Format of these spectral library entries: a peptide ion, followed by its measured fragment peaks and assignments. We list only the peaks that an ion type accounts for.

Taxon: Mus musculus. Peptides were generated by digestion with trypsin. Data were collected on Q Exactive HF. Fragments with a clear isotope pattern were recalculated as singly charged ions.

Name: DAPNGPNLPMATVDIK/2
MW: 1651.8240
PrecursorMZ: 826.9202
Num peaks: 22
147.113 12 y1
184.108 4 internal-PN-28
212.103 19 internal-PN
242.187 4 y2-18
260.197 23 y2
269.124 13 internal-PNG
375.224 9 y3
382.209 4 internal-GPNL
455.189 5 b5
474.293 7 y4
575.340 9 y5
593.306 14 internal-PNGPNL
615.281 17 internal-PMATVD
646.378 5 y6
724.883 4 y14-18^2
874.470 100 y8
987.555 10 y9
1198.651 27 y11
1255.674 29 y12
1369.718 6 y13
1449.744 35 y14-17
1466.766 76 y14
How sure: 0.99